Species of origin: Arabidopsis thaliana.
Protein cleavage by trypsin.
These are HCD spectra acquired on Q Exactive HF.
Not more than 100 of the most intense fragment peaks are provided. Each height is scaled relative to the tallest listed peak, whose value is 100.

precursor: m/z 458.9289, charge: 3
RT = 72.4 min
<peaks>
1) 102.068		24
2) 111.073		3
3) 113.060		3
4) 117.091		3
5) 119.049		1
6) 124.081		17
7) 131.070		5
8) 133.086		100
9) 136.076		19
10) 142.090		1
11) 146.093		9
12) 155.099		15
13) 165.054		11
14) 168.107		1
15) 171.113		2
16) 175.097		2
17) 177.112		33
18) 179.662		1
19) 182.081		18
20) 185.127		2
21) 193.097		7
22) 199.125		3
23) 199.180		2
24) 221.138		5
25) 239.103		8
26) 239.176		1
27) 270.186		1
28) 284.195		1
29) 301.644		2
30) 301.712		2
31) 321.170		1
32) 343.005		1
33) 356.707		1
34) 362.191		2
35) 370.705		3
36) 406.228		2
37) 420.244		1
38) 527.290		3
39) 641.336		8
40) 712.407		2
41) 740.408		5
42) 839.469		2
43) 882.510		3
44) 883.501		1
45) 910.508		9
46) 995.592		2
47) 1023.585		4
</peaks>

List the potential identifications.
LRQENVVALLGY (0.99)

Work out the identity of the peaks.
136.076 = Imm-Y, 182.081 = y1, 910.508 = b8, 239.103 = y2, 641.336 = b5, 740.408 = b6, 1023.585 = b9, 370.705 = b6²⁺, 882.510 = a8, 527.290 = b4, 995.592 = a9, 839.469 = b7, 362.191 = b6-NH3²⁺, 712.407 = a6, 284.195 = int VAL, 321.170 = b5²⁺, 420.244 = b7²⁺

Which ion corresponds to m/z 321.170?
What appears at m/z 321.170 is b5²⁺, namely the first 5 residues (LRQEN), charge 2+.